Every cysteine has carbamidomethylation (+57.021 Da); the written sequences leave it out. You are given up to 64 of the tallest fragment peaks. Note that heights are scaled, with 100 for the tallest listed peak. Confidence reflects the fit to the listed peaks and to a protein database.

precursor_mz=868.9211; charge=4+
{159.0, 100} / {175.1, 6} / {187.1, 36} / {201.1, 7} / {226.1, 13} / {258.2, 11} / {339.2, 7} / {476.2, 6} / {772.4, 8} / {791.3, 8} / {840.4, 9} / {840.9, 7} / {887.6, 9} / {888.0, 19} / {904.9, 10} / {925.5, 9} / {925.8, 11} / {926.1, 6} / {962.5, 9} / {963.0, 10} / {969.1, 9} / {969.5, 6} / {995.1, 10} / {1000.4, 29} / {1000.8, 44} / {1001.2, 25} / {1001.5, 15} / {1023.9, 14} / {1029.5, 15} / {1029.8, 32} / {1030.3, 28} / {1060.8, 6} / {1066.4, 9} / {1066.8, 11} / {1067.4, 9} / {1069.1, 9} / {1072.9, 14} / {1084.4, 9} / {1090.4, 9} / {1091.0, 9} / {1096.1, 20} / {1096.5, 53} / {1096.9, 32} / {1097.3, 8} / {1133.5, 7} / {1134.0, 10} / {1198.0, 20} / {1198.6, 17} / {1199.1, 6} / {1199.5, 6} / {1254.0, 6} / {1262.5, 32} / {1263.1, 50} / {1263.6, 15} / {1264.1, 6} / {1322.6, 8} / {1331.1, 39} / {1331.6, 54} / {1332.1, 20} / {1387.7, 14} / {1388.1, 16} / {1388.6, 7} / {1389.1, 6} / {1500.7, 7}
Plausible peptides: {"SVAESPQLHEEESLKEQLREYAQWEEATR": "99%"}
Modifications: none
Chemical formula: C149H230N42O54
Mass error: +0.3 ppm
Peak labels:
175.1: y(1)
476.2: y(4)
791.3: y(6)
840.4: y(13)(2+)
904.9: y(14)(2+)
969.1: y(15)(2+)
1069.1: y(17)(2+)
1134.0: y(18)(2+)
1198.0: y(19)(2+)
1263.1: y(20)(2+)
1331.6: y(21)(2+)
888.0: y(21)(3+)
1388.1: y(22)(2+)
925.8: y(22)(3+)
1500.7: y(24)(2+)
1000.8: y(24)(3+)
1029.8: y(25)(3+)
1072.9: y(26)(3+)
187.1: b(2)
1096.1: b(19)(2+)
258.2: b(3) or y(2)-H2O
1066.8: b(27)(3+) or y(26)-H2O(3+)
159.0: immonium W

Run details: The protease used was trypsin. Fragmentation: HCD. Fragments were measured at unit resolution, so match them within 0.5 m/z.